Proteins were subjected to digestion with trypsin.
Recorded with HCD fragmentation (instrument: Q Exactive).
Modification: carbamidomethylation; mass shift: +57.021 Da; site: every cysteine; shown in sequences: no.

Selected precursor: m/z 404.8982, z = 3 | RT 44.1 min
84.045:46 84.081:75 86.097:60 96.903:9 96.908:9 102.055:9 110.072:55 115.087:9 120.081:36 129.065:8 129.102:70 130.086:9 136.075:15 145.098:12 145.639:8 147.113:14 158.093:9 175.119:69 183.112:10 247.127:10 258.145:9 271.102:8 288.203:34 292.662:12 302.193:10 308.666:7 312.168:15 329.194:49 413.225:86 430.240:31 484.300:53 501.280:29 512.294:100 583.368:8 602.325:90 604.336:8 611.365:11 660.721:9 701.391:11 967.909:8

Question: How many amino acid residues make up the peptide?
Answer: Residue count: 12.

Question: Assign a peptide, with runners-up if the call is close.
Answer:
#1 RGAQVVTATPGR | 0.99

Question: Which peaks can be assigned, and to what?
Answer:
175.119 y1 +R
329.194 y3 +PG
430.240 y4 +T
501.280 y5 +A
602.325 y6 +T
701.391 y7 +V
413.225 b4
512.294 b5 +V
611.365 b6 +V
158.093 y1-NH3
312.168 y3-NH3
292.662 y6-H2O²⁺
484.300 a5
583.368 a6
129.065 int. GA
84.045 Imm-Q-NH3